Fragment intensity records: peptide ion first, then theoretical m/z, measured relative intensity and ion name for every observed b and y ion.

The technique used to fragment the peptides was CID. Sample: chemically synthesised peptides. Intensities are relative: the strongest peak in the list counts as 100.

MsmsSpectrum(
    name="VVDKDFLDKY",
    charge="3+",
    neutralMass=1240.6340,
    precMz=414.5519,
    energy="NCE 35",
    ions=[(182.081, 3, "y1"), (199.144, 8, "b2"), (213.105, 1, "y3^2"), (269.647, 1, "y4^2"), (279.150, 1, "b5^2"), (310.176, 3, "y2"), (314.171, 1, "b3"), (343.181, 1, "y5^2"), (352.684, 1, "b6^2"), (400.695, 3, "y6^2"), (409.226, 1, "b7^2"), (425.203, 4, "y3"), (442.266, 1, "b4"), (464.742, 2, "y7^2"), (466.740, 1, "b8^2"), (522.256, 100, "y8^2"), (538.287, 2, "y4"), (557.293, 1, "b5"), (571.790, 23, "y9^2"), (685.356, 1, "y5"), (704.361, 1, "b6"), (800.383, 1, "y6"), (817.445, 1, "b7"), (928.477, 1, "y7"), (932.472, 1, "b8"), (1043.504, 1, "y8")]
)

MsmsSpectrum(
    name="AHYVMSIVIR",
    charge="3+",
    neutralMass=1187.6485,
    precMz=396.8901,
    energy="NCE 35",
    ions=[(144.605, 1, "y2^2"), (175.119, 2, "y1"), (194.139, 8, "y3^2"), (209.103, 1, "b2"), (236.121, 1, "b4^2"), (250.681, 12, "y4^2"), (288.203, 33, "y2"), (294.197, 15, "y5^2"), (301.641, 7, "b5^2"), (345.157, 11, "b6^2"), (359.718, 2, "y6^2"), (372.167, 1, "b3"), (387.271, 100, "y3"), (401.699, 6, "b7^2"), (409.252, 1, "y7^2"), (451.234, 16, "b8^2"), (471.235, 7, "b4"), (490.784, 1, "y8^2"), (500.355, 10, "y4"), (507.776, 3, "b9^2"), (559.313, 1, "y9^2"), (587.388, 14, "y5"), (602.276, 9, "b5"), (689.308, 11, "b6"), (718.428, 1, "y6"), (802.392, 5, "b7"), (901.460, 1, "b8")]
)

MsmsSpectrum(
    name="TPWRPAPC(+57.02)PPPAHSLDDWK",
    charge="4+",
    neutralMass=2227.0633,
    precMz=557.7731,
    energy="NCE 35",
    ions=[(167.100, 1, "y2^2"), (199.108, 3, "b2"), (271.148, 1, "b4^2"), (282.127, 1, "y4^2"), (319.674, 1, "b5^2"), (324.491, 1, "y8^3"), (333.192, 29, "y2"), (355.193, 3, "b6^2"), (356.842, 1, "y9^3"), (382.185, 1, "y6^2"), (385.187, 2, "b3"), (389.193, 1, "y10^3"), (403.719, 2, "b7^2"), (421.544, 3, "y11^3"), (448.219, 2, "y3"), (450.714, 4, "y7^2"), (474.887, 1, "y12^3"), (483.734, 32, "b8^2"), (486.233, 1, "y8^2"), (489.243, 4, "b13^3"), (507.238, 17, "y13^3"), (518.254, 3, "b14^3"), (534.759, 3, "y9^2"), (541.288, 4, "b4"), (563.246, 1, "y4"), (563.268, 1, "y15^3"), (580.787, 2, "b10^2"), (583.285, 5, "y10^2"), (594.291, 8, "b16^3"), (615.302, 3, "y16^3"), (629.313, 1, "b11^2"), (631.812, 26, "y11^2"), (632.633, 100, "b17^3"), (638.341, 1, "b5"), (664.832, 4, "b12^2"), (676.330, 2, "y5"), (694.660, 2, "b18^3"), (709.378, 17, "b6"), (709.679, 17, "y18^3"), (711.827, 3, "y12^2"), (733.362, 1, "b13^2"), (760.354, 5, "y13^2"), (763.362, 6, "y6"), (776.878, 1, "b14^2"), (806.431, 1, "b7"), (833.420, 3, "b15^2"), (844.398, 2, "y15^2"), (890.933, 1, "b16^2"), (900.421, 2, "y7"), (922.449, 1, "y16^2"), (966.461, 5, "b8"), (971.458, 1, "y8"), (1063.514, 1, "b9"), (1064.015, 1, "y18^2"), (1068.511, 1, "y9"), (1165.564, 1, "y10"), (1262.616, 1, "y11"), (1519.700, 1, "y13")]
)

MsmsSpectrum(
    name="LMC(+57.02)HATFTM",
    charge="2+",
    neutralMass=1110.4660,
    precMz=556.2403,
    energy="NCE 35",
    ions=[(245.132, 4, "b2"), (251.106, 25, "y2"), (307.133, 1, "b5^2"), (354.163, 1, "y6^2"), (398.174, 12, "y3"), (405.162, 2, "b3"), (431.191, 3, "b7^2"), (434.178, 1, "y7^2"), (481.715, 100, "b8^2"), (499.222, 9, "y4"), (499.698, 9, "y8^2"), (542.221, 5, "b4"), (570.259, 2, "y5"), (613.258, 9, "b5"), (707.318, 2, "y6"), (714.306, 25, "b6"), (861.375, 38, "b7"), (867.349, 17, "y7"), (962.422, 46, "b8"), (998.389, 2, "y8")]
)

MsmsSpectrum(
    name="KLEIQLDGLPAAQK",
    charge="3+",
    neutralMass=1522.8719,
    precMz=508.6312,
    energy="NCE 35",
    ions=[(147.113, 3, "y1"), (173.608, 1, "y3^2"), (186.118, 1, "b3^2"), (209.126, 1, "y4^2"), (242.186, 5, "b2"), (257.653, 63, "y5^2"), (275.171, 6, "y2"), (306.689, 8, "b5^2"), (314.195, 5, "y6^2"), (342.706, 8, "y7^2"), (346.208, 12, "y3"), (363.231, 10, "b6^2"), (371.229, 8, "b3"), (400.219, 13, "y8^2"), (417.246, 30, "y4"), (420.745, 22, "b7^2"), (449.256, 13, "b8^2"), (456.761, 15, "y9^2"), (484.313, 52, "b4"), (505.798, 1, "b9^2"), (514.298, 100, "y5"), (520.790, 3, "y10^2"), (554.324, 4, "b10^2"), (577.332, 9, "y11^2"), (589.843, 8, "b11^2"), (612.372, 17, "b5"), (625.361, 8, "b12^2"), (627.382, 6, "y6"), (641.854, 25, "y12^2"), (684.404, 19, "y7"), (689.390, 12, "b13^2"), (698.396, 9, "y13^2"), (725.456, 11, "b6"), (799.431, 6, "y8"), (840.483, 5, "b7"), (897.504, 26, "b8"), (912.515, 2, "y9"), (1010.588, 19, "b9"), (1040.573, 1, "y10")]
)

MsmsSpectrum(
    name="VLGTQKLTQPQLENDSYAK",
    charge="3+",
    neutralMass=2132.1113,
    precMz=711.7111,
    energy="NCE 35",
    ions=[(213.160, 2, "b2"), (218.150, 1, "y2"), (270.181, 1, "b3"), (314.195, 1, "b6^2"), (371.229, 1, "b4"), (381.213, 1, "y3"), (421.261, 1, "b8^2"), (468.245, 5, "y4"), (485.290, 6, "b9^2"), (499.287, 1, "b5"), (533.816, 1, "b10^2"), (582.780, 100, "y10^2"), (583.272, 100, "y5"), (597.846, 7, "b11^2"), (627.382, 1, "b6"), (646.810, 4, "y11^2"), (654.388, 11, "b12^2"), (697.315, 10, "y6"), (697.333, 10, "y12^2"), (718.909, 1, "b13^2"), (740.466, 3, "b7"), (753.875, 1, "y13^2"), (775.930, 1, "b14^2"), (826.358, 14, "y7"), (833.444, 2, "b15^2"), (841.514, 5, "b8"), (876.960, 1, "b16^2"), (932.476, 1, "y16^2"), (939.442, 13, "y8"), (958.492, 2, "b17^2"), (969.573, 41, "b9"), (1066.625, 1, "b10"), (1067.500, 1, "y9"), (1164.553, 18, "y10"), (1194.684, 1, "b11"), (1292.612, 1, "y11"), (1307.768, 1, "b12"), (1393.659, 1, "y12")]
)

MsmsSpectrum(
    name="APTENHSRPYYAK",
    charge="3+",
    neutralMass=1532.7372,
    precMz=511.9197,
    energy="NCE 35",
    ions=[(147.113, 1, "y1"), (169.097, 3, "b2"), (218.150, 1, "y2"), (270.145, 1, "b3"), (321.168, 1, "y5^2"), (369.164, 1, "b7^2"), (381.213, 1, "y3"), (399.187, 2, "b4"), (399.219, 2, "y6^2"), (442.735, 3, "y7^2"), (447.215, 3, "b8^2"), (544.277, 1, "y4"), (568.286, 6, "y9^2"), (577.273, 1, "b10^2"), (632.807, 20, "y10^2"), (641.329, 3, "y5"), (650.289, 2, "b6"), (658.805, 6, "b11^2"), (683.331, 100, "y11^2"), (694.323, 15, "b12^2"), (731.857, 10, "y12^2"), (737.321, 1, "b7"), (797.430, 1, "y6"), (884.462, 1, "y7"), (893.422, 1, "b8"), (990.475, 1, "b9"), (1021.521, 1, "y8"), (1135.564, 1, "y9")]
)

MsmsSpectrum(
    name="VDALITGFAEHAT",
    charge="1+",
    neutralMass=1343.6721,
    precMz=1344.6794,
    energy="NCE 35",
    ions=[(399.224, 1, "b4"), (457.204, 1, "y4"), (512.308, 1, "b5"), (528.241, 3, "y5"), (613.356, 3, "b6"), (670.377, 1, "b7"), (675.310, 2, "y6"), (732.331, 6, "y7"), (817.445, 3, "b8"), (833.379, 12, "y8"), (888.483, 5, "b9"), (946.463, 5, "y9"), (1017.525, 8, "b10"), (1059.547, 3, "y10"), (1130.584, 31, "y11"), (1154.584, 55, "b11"), (1225.621, 100, "b12"), (1245.611, 1, "y12")]
)

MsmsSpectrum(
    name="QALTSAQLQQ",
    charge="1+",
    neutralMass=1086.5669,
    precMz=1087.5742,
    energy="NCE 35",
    ions=[(313.187, 1, "b3"), (388.219, 8, "y3"), (414.235, 2, "b4"), (501.267, 15, "b5"), (516.278, 16, "y4"), (572.304, 14, "b6"), (587.315, 11, "y5"), (674.347, 11, "y6"), (700.362, 31, "b7"), (775.394, 23, "y7"), (813.446, 72, "b8"), (888.479, 27, "y8"), (941.505, 100, "b9"), (959.516, 10, "y9")]
)

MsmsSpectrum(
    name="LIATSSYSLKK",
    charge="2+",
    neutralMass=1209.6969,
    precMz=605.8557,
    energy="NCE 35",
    ions=[(227.175, 19, "b2"), (275.208, 2, "y2"), (298.213, 6, "b3"), (319.697, 1, "y5^2"), (363.213, 1, "y6^2"), (388.292, 1, "y3"), (399.260, 4, "b4"), (406.729, 4, "y7^2"), (457.253, 4, "y8^2"), (475.324, 8, "y4"), (486.292, 1, "b5"), (492.772, 70, "y9^2"), (532.803, 1, "b10^2"), (549.314, 18, "y10^2"), (573.324, 3, "b6"), (638.387, 6, "y5"), (725.419, 13, "y6"), (736.388, 1, "b7"), (812.451, 29, "y7"), (823.420, 1, "b8"), (913.499, 32, "y8"), (936.504, 2, "b9"), (984.536, 100, "y9"), (1064.599, 2, "b10"), (1097.620, 2, "y10")]
)

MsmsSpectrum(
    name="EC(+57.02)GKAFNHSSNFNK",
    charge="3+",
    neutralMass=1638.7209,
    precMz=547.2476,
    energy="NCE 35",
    ions=[(238.102, 2, "b4^2"), (261.156, 5, "y2"), (290.081, 7, "b2"), (305.153, 1, "y5^2"), (347.102, 1, "b3"), (347.155, 1, "b6^2"), (348.669, 1, "y6^2"), (404.176, 4, "b7^2"), (408.224, 14, "y3"), (417.199, 29, "y7^2"), (472.706, 11, "b8^2"), (474.220, 15, "y8^2"), (475.197, 7, "b4"), (516.222, 19, "b9^2"), (522.267, 10, "y4"), (547.754, 2, "y9^2"), (559.738, 2, "b10^2"), (583.273, 58, "y10^2"), (609.299, 62, "y5"), (616.759, 2, "b11^2"), (647.320, 10, "y11^2"), (675.831, 84, "y12^2"), (690.294, 20, "b12^2"), (693.302, 3, "b6"), (696.331, 100, "y6"), (747.315, 28, "b13^2"), (755.846, 4, "y13^2"), (807.345, 3, "b7"), (833.390, 6, "y7"), (947.433, 3, "y8"), (1031.436, 1, "b9"), (1094.501, 1, "y9"), (1118.468, 1, "b10"), (1165.538, 1, "y10")]
)

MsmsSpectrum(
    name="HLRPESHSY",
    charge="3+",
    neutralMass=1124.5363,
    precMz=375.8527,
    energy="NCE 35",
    ions=[(126.079, 1, "b2^2"), (182.081, 21, "y1"), (203.590, 1, "y3^2"), (204.129, 3, "b3^2"), (251.150, 10, "b2"), (252.656, 1, "b4^2"), (269.113, 43, "y2"), (311.627, 1, "y5^2"), (317.177, 3, "b5^2"), (360.153, 4, "y6^2"), (360.693, 30, "b6^2"), (406.172, 8, "y3"), (407.251, 2, "b3"), (429.222, 100, "b7^2"), (438.204, 18, "y7^2"), (472.738, 43, "b8^2"), (493.204, 1, "y4"), (494.746, 16, "y8^2"), (504.304, 1, "b4"), (622.247, 1, "y5"), (633.347, 2, "b5"), (719.299, 1, "y6"), (720.379, 4, "b6"), (857.438, 1, "b7"), (875.401, 1, "y7")]
)

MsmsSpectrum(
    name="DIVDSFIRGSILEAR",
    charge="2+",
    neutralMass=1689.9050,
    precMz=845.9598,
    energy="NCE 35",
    ions=[(246.156, 8, "y2"), (328.187, 1, "b3"), (375.199, 1, "y3"), (443.214, 1, "b4"), (451.264, 1, "y8^2"), (488.283, 2, "y4"), (502.264, 1, "b9^2"), (507.806, 1, "y9^2"), (530.246, 1, "b5"), (581.341, 1, "y10^2"), (601.367, 2, "y5"), (602.322, 1, "b11^2"), (624.857, 100, "y11^2"), (677.314, 1, "b6"), (682.370, 3, "y12^2"), (688.399, 2, "y6"), (723.385, 2, "b13^2"), (731.904, 3, "y13^2"), (745.420, 14, "y7"), (758.904, 1, "b14^2"), (788.446, 66, "y14^2"), (790.398, 3, "b7"), (901.521, 1, "y8"), (946.499, 5, "b8"), (1003.521, 10, "b9"), (1014.605, 1, "y9"), (1090.553, 2, "b10"), (1161.674, 1, "y10"), (1203.637, 3, "b11"), (1248.706, 1, "y11"), (1316.721, 4, "b12"), (1363.733, 1, "y12"), (1445.763, 34, "b13"), (1462.801, 1, "y13"), (1516.801, 6, "b14")]
)